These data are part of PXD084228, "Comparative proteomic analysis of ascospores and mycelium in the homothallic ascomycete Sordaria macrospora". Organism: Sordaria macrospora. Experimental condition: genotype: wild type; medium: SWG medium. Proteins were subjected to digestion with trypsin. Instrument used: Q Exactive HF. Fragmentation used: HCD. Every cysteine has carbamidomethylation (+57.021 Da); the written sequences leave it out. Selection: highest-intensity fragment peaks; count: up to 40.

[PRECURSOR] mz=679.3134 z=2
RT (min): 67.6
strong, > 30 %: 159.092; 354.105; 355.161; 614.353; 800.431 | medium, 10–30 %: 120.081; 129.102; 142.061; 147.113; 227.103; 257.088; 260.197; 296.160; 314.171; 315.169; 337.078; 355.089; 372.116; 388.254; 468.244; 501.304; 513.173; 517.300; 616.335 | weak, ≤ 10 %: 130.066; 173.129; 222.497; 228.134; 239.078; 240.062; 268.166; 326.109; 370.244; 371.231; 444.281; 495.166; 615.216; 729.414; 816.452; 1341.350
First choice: [Formyl]-NNDWWPEQLK
Confidence in the match: 80%
Runners-up: anything else (20%)
Observed mass: 1356.612 Da
Annotated peaks:
  147.113 y1 +K
  260.197 y2 +L
  388.254 y3 +Q
  517.300 y4 +E
  614.353 y5 +P
  800.431 y6 +W
  257.088 b2 +[Formyl]-NN
  372.116 b3 +D
  129.102 y1-H2O
  370.244 y3-H2O
  371.231 y3-NH3
  239.078 b2-H2O
  240.062 b2-NH3
  354.105 b3-H2O
  355.089 b3-NH3
  227.103 internal-PE
  355.161 internal-PEQ
  468.244 internal-PEQL
  159.092 imm. W